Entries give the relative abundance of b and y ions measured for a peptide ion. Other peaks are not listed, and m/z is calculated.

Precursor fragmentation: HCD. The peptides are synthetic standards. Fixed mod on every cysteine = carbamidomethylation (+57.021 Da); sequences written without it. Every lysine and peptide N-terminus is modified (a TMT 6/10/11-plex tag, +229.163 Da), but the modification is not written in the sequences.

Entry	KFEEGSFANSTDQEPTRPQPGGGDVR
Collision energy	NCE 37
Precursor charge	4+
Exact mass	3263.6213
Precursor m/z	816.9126
peak_mz & int & label \\
175.12 & 1500 & y1 \\
274.19 & 10000 & y2 \\
294.22 & 300 & b1²⁺ \\
367.75 & 200 & b2²⁺ \\
432.27 & 900 & b3²⁺ \\
496.79 & 700 & b4²⁺ \\
525.31 & 600 & b5²⁺ \\
568.82 & 1899 & b6²⁺ \\
587.43 & 300 & b1 \\
618.83 & 1100 & y12²⁺ \\
642.36 & 1801 & b7²⁺ \\
657.33 & 600 & y7 \\
677.87 & 1700 & b8²⁺ \\
683.35 & 200 & y13²⁺ \\
734.90 & 1500 & b9²⁺ \\
747.38 & 1600 & y14²⁺ \\
778.41 & 500 & b10²⁺ \\
795.07 & 200 & b17³⁺ \\
804.89 & 200 & y15²⁺ \\
828.94 & 100 & b11²⁺ \\
855.41 & 300 & y16²⁺ \\
863.54 & 200 & b3 \\
870.11 & 100 & b19³⁺ \\
882.44 & 1200 & y9 \\
886.45 & 1300 & b12²⁺ \\
898.93 & 400 & y17²⁺ \\
950.48 & 400 & b13²⁺ \\
955.95 & 400 & y18²⁺ \\
991.47 & 500 & y19²⁺ \\
997.82 & 900 & b24³⁺ \\
1015.00 & 400 & b14²⁺ \\
1030.84 & 200 & b25³⁺ \\
1049.60 & 200 & b5 \\
1065.00 & 200 & y20²⁺ \\
1136.64 & 300 & b6 \\
1137.03 & 300 & y22²⁺ \\
1201.55 & 200 & y23²⁺ \\
1283.70 & 200 & b7 \\
1304.66 & 100 & b19²⁺ \\
1339.61 & 100 & y25²⁺ \\
1354.74 & 200 & b8 \\
1468.78 & 100 & b9 \\
END

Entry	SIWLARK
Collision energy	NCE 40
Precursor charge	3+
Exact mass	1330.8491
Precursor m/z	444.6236
peak_mz & int & label \\
266.69 & 100 & y2²⁺ \\
302.21 & 300 & y3²⁺ \\
317.20 & 5400 & b1 \\
358.75 & 400 & y4²⁺ \\
376.28 & 5498 & y1 \\
430.29 & 10000 & b2 \\
451.79 & 1100 & y5²⁺ \\
478.80 & 600 & b6²⁺ \\
508.33 & 900 & y6²⁺ \\
532.38 & 100 & y2 \\
603.41 & 300 & y3 \\
616.37 & 7202 & b3 \\
716.50 & 400 & y4 \\
729.45 & 2600 & b4 \\
800.49 & 1200 & b5 \\
902.58 & 600 & y5 \\
956.59 & 100 & b6 \\
END

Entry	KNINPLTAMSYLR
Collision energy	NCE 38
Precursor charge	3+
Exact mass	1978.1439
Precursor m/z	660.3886
peak_mz & int & label \\
175.12 & 6401 & y1 \\
288.20 & 700 & y2 \\
294.22 & 1300 & b1²⁺ \\
351.24 & 2900 & b2²⁺ \\
407.78 & 2300 & b3²⁺ \\
464.80 & 10000 & b4²⁺ \\
513.33 & 2000 & b5²⁺ \\
538.30 & 600 & y4 \\
569.87 & 1801 & b6²⁺ \\
587.43 & 700 & b1 \\
620.39 & 1600 & b7²⁺ \\
655.91 & 1100 & b8²⁺ \\
669.34 & 1100 & y5 \\
701.47 & 1100 & b2 \\
721.43 & 400 & b9²⁺ \\
740.38 & 1300 & y6 \\
764.95 & 600 & b10²⁺ \\
841.42 & 3999 & y7 \\
903.02 & 1000 & b12²⁺ \\
928.60 & 1400 & b4 \\
954.51 & 1100 & y8 \\
1051.56 & 3501 & y9 \\
1165.60 & 1700 & y10 \\
END

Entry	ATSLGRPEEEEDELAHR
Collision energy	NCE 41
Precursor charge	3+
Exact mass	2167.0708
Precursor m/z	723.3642
peak_mz & int & label \\
175.12 & 10000 & y1 \\
192.11 & 200 & y3²⁺ \\
301.21 & 2200 & b1 \\
312.18 & 1000 & y2 \\
383.21 & 1300 & y3 \\
402.26 & 1300 & b2 \\
408.25 & 1200 & b6²⁺ \\
489.29 & 3501 & b3 \\
496.30 & 2400 & y4 \\
521.30 & 800 & b8²⁺ \\
585.82 & 700 & b9²⁺ \\
602.37 & 2100 & b4 \\
625.34 & 4099 & y5 \\
650.34 & 900 & b10²⁺ \\
659.39 & 1801 & b5 \\
677.30 & 200 & y11²⁺ \\
714.86 & 800 & b11²⁺ \\
740.37 & 1000 & y6 \\
772.38 & 6099 & b12²⁺ \\
783.86 & 300 & y13²⁺ \\
836.90 & 3401 & b13²⁺ \\
869.41 & 1100 & y7 \\
883.92 & 300 & y15²⁺ \\
893.44 & 1400 & b14²⁺ \\
928.96 & 500 & b15²⁺ \\
934.44 & 300 & y16²⁺ \\
997.49 & 600 & b16²⁺ \\
998.45 & 1300 & y8 \\
1127.50 & 1000 & y9 \\
1256.54 & 600 & y10 \\
1353.59 & 2300 & y11 \\
1543.74 & 400 & b12 \\
END

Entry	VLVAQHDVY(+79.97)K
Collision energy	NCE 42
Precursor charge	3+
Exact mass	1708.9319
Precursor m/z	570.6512
peak_mz & int & label \\
329.24 & 4900 & b1 \\
359.69 & 200 & y3²⁺ \\
376.28 & 3999 & y1 \\
439.28 & 700 & b6²⁺ \\
442.32 & 8301 & b2 \\
485.73 & 1899 & y5²⁺ \\
496.79 & 3301 & b7²⁺ \\
541.39 & 10000 & b3 \\
546.32 & 200 & b8²⁺ \\
585.28 & 100 & y7²⁺ \\
612.43 & 8901 & b4 \\
619.31 & 4600 & y2 \\
634.82 & 100 & y8²⁺ \\
718.37 & 3999 & y3 \\
740.49 & 5698 & b5 \\
833.40 & 4700 & y4 \\
970.46 & 500 & y5 \\
992.57 & 400 & b7 \\
1169.56 & 200 & y7 \\
END

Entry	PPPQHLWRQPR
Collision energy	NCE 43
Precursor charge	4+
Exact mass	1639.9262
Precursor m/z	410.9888
peak_mz & int & label \\
175.12 & 5801 & y1 \\
272.17 & 3799 & y2 \\
278.67 & 200 & y4²⁺ \\
327.22 & 10000 & b1 \\
331.52 & 200 & y7³⁺ \\
371.71 & 1500 & y5²⁺ \\
400.23 & 2100 & y3 \\
424.28 & 400 & b2 \\
428.25 & 3601 & y6²⁺ \\
496.78 & 3401 & y7²⁺ \\
543.31 & 400 & b7²⁺ \\
556.33 & 500 & y4 \\
560.81 & 800 & y8²⁺ \\
609.34 & 1500 & y9²⁺ \\
649.39 & 1200 & b4 \\
657.86 & 400 & y10²⁺ \\
742.41 & 400 & y5 \\
855.49 & 200 & y6 \\
END

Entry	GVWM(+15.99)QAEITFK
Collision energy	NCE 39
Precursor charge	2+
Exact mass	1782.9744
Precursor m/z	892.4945
peak_mz & int & label \\
287.19 & 5698 & b1 \\
376.28 & 7100 & y1 \\
386.26 & 10000 & b2 \\
469.28 & 200 & y6²⁺ \\
523.34 & 4700 & y2 \\
572.34 & 5400 & b3 \\
624.39 & 6299 & y3 \\
719.37 & 700 & b4 \\
737.48 & 3301 & y4 \\
847.43 & 600 & b5 \\
866.52 & 2100 & y5 \\
918.47 & 500 & b6 \\
937.56 & 2200 & y6 \\
1047.51 & 700 & b7 \\
1065.61 & 1100 & y7 \\
1160.60 & 200 & b8 \\
END

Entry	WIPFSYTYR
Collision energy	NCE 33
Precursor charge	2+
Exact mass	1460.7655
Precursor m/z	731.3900
peak_mz & int & label \\
175.12 & 3201 & y1 \\
338.18 & 400 & y2 \\
416.25 & 10000 & b1 \\
439.23 & 200 & y3 \\
467.23 & 200 & y7²⁺ \\
529.33 & 9302 & b2 \\
602.29 & 200 & y4 \\
689.33 & 400 & y5 \\
773.45 & 900 & b4 \\
836.39 & 300 & y6 \\
860.49 & 1100 & b5 \\
933.45 & 8999 & y7 \\
1023.55 & 600 & b6 \\
1046.53 & 2500 & y8 \\
1124.60 & 600 & b7 \\
1287.66 & 400 & b8 \\
END

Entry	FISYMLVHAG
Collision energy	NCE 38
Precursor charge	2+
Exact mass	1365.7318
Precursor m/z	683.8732
peak_mz & int & label \\
284.14 & 4600 & y3 \\
377.24 & 1600 & b1 \\
383.20 & 300 & y4 \\
490.32 & 1500 & b2 \\
577.35 & 2400 & b3 \\
610.84 & 200 & b8²⁺ \\
740.42 & 6001 & b4 \\
871.46 & 10000 & b5 \\
984.54 & 8301 & b6 \\
1083.61 & 2500 & b7 \\
END

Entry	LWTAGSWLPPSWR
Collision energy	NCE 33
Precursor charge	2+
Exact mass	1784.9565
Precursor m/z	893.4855
peak_mz & int & label \\
175.12 & 3301 & y1 \\
343.25 & 10000 & b1 \\
361.20 & 900 & y2 \\
529.33 & 3201 & b2 \\
545.28 & 1200 & y4 \\
630.38 & 2200 & b3 \\
642.34 & 8301 & y5 \\
701.42 & 2000 & b4 \\
755.42 & 1300 & y6 \\
758.44 & 800 & b5 \\
845.47 & 2300 & b6 \\
941.50 & 600 & y7 \\
1028.53 & 400 & y8 \\
1031.55 & 2300 & b7 \\
1085.55 & 1899 & y9 \\
1144.64 & 4299 & b8 \\
1156.59 & 2000 & y10 \\
1257.64 & 1600 & y11 \\
1443.72 & 1801 & y12 \\
END

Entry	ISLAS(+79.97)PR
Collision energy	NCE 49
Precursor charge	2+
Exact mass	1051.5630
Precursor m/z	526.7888
peak_mz & int & label \\
175.12 & 10000 & y1 \\
272.17 & 7402 & y2 \\
343.25 & 5498 & b1 \\
430.29 & 7100 & b2 \\
543.37 & 2500 & b3 \\
614.41 & 1000 & b4 \\
END

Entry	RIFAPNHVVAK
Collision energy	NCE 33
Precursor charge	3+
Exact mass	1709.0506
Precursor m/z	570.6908
peak_mz & int & label \\
359.23 & 200 & b4²⁺ \\
376.28 & 1300 & y1 \\
386.27 & 200 & b1 \\
391.76 & 800 & y5²⁺ \\
407.76 & 300 & b5²⁺ \\
447.31 & 3101 & y2 \\
464.78 & 1100 & b6²⁺ \\
497.31 & 200 & y7²⁺ \\
532.82 & 600 & y8²⁺ \\
533.31 & 10000 & b7²⁺ \\
546.38 & 8999 & y3 \\
582.85 & 5000 & b8²⁺ \\
632.38 & 1100 & b9²⁺ \\
645.45 & 2100 & y4 \\
667.90 & 200 & b10²⁺ \\
717.46 & 300 & b4 \\
782.51 & 100 & y5 \\
928.56 & 1000 & b6 \\
1065.62 & 100 & b7 \\
END

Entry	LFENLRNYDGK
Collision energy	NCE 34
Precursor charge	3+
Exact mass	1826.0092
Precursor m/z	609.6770
peak_mz & int & label \\
343.25 & 2307 & b1 \\
433.30 & 10000 & y2 \\
490.32 & 1538 & b2 \\
501.80 & 2307 & b6²⁺ \\
548.32 & 3076 & y3 \\
558.82 & 769 & b7²⁺ \\
604.83 & 3076 & y8²⁺ \\
619.37 & 2307 & b3 \\
697.87 & 10000 & b9²⁺ \\
711.39 & 769 & y4 \\
733.41 & 2307 & b4 \\
742.89 & 2307 & y10²⁺ \\
825.43 & 1538 & y5 \\
END